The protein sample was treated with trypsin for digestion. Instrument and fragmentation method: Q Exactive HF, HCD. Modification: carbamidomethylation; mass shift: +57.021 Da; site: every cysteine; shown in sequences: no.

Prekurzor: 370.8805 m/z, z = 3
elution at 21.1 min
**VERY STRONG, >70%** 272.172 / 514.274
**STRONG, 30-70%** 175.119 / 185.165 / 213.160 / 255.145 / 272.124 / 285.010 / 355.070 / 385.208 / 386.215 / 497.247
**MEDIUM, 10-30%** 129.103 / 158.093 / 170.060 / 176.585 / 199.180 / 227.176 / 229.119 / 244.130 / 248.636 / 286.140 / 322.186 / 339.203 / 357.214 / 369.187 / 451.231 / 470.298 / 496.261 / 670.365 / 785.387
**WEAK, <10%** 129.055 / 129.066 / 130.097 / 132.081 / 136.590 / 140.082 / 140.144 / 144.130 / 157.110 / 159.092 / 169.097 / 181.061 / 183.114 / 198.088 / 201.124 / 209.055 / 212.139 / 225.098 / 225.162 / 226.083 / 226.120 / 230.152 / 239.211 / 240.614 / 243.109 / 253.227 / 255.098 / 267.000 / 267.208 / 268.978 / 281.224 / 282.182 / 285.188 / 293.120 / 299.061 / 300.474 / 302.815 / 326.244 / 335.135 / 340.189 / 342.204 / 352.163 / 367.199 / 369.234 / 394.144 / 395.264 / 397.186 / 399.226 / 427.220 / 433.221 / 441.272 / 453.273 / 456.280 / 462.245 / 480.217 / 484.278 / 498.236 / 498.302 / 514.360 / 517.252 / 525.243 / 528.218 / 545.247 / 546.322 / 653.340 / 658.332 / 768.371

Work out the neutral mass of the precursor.
Taking the proton mass 1.00728 off the m/z and then multiplying by 3 gives 1109.620 Da.

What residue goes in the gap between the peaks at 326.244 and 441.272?
A residue mass of 115.027, that of aspartate (D), matches the observed gap of 115.028.

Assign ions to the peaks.
514.274 y4; 272.172 y2; 386.215 y3; 175.119 y1; 497.247 y4-NH3; 185.165 a2; 272.124 int. DGV; 255.145 y2-NH3; 385.208 int. LDGV; 213.160 b2; 286.140 int. LDG; 785.387 y7; 670.365 y6; 369.187 y3-NH3; 199.180 int. LL-CO; 496.261 y4-H2O; 229.119 int. LD; 158.093 y1-NH3; 227.176 int. LL; 136.590 y2²⁺; 399.226 int. LLDG; 342.204 int. LLD; 201.124 int. LD-CO; 653.340 y6-NH3; 243.109 int. QN; 441.272 b4; 157.110 y1-H2O; 326.244 b3; 768.371 y7-NH3

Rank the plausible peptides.
VLLDGVQNPR
Probability correct: 99%

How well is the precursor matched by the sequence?
The expected m/z is 370.8804, making the error +0.3 ppm.

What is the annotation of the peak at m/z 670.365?
Peak m/z 670.365 -> y6: the last 6 residues (GVQNPR), charge 1+.

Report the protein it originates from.
Complement C3 (C3, P01024), residues 306 to 315.

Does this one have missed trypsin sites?
Missed cleavages: none.